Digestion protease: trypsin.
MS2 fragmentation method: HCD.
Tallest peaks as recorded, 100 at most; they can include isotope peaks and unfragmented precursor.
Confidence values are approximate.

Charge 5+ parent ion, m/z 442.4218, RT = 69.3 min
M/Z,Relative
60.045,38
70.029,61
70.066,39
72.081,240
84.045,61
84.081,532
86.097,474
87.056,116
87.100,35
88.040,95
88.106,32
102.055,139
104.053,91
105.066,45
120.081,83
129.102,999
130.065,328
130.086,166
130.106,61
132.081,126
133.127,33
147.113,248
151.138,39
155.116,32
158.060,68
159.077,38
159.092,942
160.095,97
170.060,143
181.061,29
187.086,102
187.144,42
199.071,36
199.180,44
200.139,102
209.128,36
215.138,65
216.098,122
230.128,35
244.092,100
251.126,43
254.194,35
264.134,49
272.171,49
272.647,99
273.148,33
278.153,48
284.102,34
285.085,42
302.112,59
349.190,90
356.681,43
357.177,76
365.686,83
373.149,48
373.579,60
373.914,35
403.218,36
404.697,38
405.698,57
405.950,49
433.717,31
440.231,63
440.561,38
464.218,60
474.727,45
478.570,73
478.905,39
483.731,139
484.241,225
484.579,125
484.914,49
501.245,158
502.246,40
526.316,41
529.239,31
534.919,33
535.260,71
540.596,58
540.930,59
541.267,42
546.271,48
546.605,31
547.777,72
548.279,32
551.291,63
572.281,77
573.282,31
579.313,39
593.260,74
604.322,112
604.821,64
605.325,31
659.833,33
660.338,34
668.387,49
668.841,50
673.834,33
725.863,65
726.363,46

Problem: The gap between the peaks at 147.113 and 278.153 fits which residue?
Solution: The gap equals 131.040 and corresponds to methionine (M), which has a residue mass of 131.040.

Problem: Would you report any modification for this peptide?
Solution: No, none to report.

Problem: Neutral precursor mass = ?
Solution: Multiplying (m/z − 1.00728) by 5 gives a neutral mass of 2207.073 Da.

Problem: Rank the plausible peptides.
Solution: AKWDAWNELKGTSKEDAMK
Chance of being right: 99%

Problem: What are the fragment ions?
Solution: y1 (147.113), y2 (278.153), y3 (349.190), y4 (464.218), y5 (593.260), y7++ (404.697), y9++ (483.731), y10++ (547.777), y11++ (604.322), y11+++ (403.218), y12++ (668.841), y13++ (725.863), y13+++ (484.241), y14+++ (546.271), b2 (200.139), b4 (501.245), b4++ (251.126), b5 (572.281), y1-H2O (129.102), y1-NH3 (130.086), y9-H2O++ (474.727), y12-H2O++ (659.833), NEL internal (357.177), WDA internal (373.149), imm S (60.045), imm E-H2O (84.045), imm K-NH3 (84.081), imm L/I (86.097), imm N (87.056), imm D (88.040), imm E (102.055), imm M (104.053), imm W (159.092), imm L/I M+1 (87.100), y1-H2O M+1 (130.106), imm W M+1 (160.095), y13+++ M+1 (484.579), y13+++ M+2 (484.914), b4 M+1 (502.246), y14+++ M+1 (546.605), y10++ M+1 (548.279), b5 M+1 (573.282), y11++ M+1 (604.821), y11++ M+2 (605.325), y12-H2O++ M+1 (660.338), y13++ M+1 (726.363)

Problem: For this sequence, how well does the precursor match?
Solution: Theoretical m/z 442.4209; mass error +2.0 ppm.